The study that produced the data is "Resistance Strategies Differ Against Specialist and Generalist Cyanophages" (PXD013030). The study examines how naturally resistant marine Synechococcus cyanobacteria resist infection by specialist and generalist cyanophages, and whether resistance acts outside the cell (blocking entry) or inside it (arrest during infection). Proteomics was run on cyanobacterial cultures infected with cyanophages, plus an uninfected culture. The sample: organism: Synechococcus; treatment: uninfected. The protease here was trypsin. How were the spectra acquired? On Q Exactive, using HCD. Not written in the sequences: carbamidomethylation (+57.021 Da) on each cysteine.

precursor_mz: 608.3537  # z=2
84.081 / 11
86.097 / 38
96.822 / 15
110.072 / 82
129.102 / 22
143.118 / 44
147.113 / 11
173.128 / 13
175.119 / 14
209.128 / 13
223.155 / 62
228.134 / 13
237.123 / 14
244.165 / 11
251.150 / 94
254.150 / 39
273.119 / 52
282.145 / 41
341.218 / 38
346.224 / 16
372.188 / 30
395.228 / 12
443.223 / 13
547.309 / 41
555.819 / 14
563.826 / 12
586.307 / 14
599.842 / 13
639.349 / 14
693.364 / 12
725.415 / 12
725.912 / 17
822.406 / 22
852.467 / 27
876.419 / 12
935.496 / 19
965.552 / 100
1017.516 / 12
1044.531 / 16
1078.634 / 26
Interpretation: HLLGRPPINQA
Confidence: 99%
Modified residues: none
Precursor mass error: +3.7 ppm
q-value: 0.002
Measured neutral mass: 1214.693 Da
Fragment ions: 639.349: y6, 852.467: y8, 965.552: y9, 1078.634: y10, 251.150: b2, 563.826: b10²⁺, 346.224: b3-H2O, 223.155: a2, 599.842: precursor-NH3²⁺, 228.134: int(IN), 86.097: Imm-L/I, 110.072: Imm-H